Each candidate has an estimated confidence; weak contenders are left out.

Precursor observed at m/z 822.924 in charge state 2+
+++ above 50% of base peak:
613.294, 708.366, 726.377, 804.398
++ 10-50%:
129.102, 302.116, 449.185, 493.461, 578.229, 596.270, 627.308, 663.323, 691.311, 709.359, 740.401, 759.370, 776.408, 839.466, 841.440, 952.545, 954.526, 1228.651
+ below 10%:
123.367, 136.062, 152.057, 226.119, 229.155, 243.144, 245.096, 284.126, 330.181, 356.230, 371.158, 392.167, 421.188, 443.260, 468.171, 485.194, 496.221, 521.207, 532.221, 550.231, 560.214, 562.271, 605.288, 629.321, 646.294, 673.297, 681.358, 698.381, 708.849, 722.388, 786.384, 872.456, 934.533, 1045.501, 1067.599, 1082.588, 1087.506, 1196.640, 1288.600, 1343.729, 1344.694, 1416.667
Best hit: GPM[Oxidation]FELLPGESNKIP [0.98]
Modifications: oxidation on M3 | Formula: C74H117N17O23S | Monoisotopic mass: 1643.8229 Da | Explained intensity: 60% | Bonds covered: 8 of 14 | Protein match: Serglycin (SRGN, P10124) | Measured neutral mass: 1643.833 Da
Peak annotations: 726.38 y(7)-H2O; 613.29 int. PGESNK; 804.40 b(7); 841.44 y(8); 691.31 b(6); 740.40 b(7)-CH4SO; 578.23 b(5); 302.12 b(3); 449.19 b(4); 954.53 y(9); 786.38 b(7)-H2O; 560.21 b(5)-H2O; 550.23 a(5); 421.19 a(4); 521.21 int. PM[Oxidation]FE; 245.10 int. PM[Oxidation]; 1416.67 b(13); 1196.64 y(11); 1087.51 b(10); 1067.60 y(10); 1343.73 y(12); 708.85 b(13)++; 243.14 int. NK; 371.16 int. PGES; 284.13 int. PGE; 1288.60 b(12); 443.26 int. SNKI; 356.23 int. NKI; 229.16 y(2); 673.30 b(6)-H2O

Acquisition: Sample organism: Homo sapiens. The samples were not digested with a protease. Instrument | Q Exactive.